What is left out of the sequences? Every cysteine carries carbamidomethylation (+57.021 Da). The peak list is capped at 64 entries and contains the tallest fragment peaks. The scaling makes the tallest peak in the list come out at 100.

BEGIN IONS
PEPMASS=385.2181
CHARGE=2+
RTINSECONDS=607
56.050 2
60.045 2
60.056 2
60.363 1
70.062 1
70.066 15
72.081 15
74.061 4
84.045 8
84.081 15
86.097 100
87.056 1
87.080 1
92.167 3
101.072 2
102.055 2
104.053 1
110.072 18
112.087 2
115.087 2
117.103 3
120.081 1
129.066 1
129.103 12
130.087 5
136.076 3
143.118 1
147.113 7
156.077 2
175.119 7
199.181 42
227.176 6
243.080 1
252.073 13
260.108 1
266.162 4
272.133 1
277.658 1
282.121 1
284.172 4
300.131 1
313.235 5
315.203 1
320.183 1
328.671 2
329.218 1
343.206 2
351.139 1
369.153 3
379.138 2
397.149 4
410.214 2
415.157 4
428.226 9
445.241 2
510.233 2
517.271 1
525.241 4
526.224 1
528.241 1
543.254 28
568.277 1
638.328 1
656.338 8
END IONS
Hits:
  LIDGSHK (confidence 98%)
Modified residues: none | Formula: C33H56N10O11 | Theoretical neutral mass: 768.4130 Da | Mass error: +11.2 ppm | Share of listed intensity explained: 68% | Bond coverage: 5 of 6 | Precursor neutral mass: 768.422 Da | Order not shown by the fragments: G4-S5
Fragment ions: 60.045 is S immonium, 84.081 is K-NH3 immonium, 86.097 is L/I immonium, 110.072 is H immonium, 129.103 is y1-H2O, 130.087 is y1-NH3, 147.113 is y1, 199.181 is a2, 227.176 is b2, 266.162 is y2-H2O, 272.133 is y5++, 282.121 is internal GSH, 284.172 is y2, 328.671 is y6++, 397.149 is internal DGSH, 410.214 is y4-H2O, 428.226 is y4, 525.241 is y5-H2O, 526.224 is y5-NH3, 543.254 is y5, 638.328 is y6-H2O, 656.338 is y6

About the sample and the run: Organism(s): Mus musculus. Sample details: material: brain tryptic digest; dose: 100 ng peptide injected. Proteins were cut into peptides with trypsin. MS/MS on Q Exactive, fragmentation by HCD.